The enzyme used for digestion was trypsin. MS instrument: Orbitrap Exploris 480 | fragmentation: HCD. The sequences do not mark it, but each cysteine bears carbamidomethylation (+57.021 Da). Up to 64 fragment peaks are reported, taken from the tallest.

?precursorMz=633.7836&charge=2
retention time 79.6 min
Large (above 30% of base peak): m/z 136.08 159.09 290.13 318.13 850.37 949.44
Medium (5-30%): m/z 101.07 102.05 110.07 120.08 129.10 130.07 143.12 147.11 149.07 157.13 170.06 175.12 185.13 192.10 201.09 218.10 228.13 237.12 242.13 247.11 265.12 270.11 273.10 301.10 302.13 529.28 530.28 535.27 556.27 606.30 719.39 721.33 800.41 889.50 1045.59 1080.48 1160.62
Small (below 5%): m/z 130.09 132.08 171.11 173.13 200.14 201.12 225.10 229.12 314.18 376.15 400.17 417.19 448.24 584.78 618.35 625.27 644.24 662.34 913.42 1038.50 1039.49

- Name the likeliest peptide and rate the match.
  {"WMVEDASCLR": "99%"}

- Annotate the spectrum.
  {"y1": 175.12, "y3": 448.24, "y4": 535.27, "y5": 606.30, "y6": 721.33, "y7": 850.37, "y8": 949.44, "y9": 1080.48, "b2": 318.13, "b3": 417.19, "a2": 290.13, "precursor-NH3 2+": 625.27, "internal-VE-CO": 201.12, "internal-VE": 229.12, "immonium E": 102.05, "immonium W": 159.09}
Probably mixed in: YTEALYDGVGLTEDVKK (3+), giving y1 147.11, b2 265.12, y5 618.35, y6 719.39, y8 889.50, y10 1045.59, y11 1160.62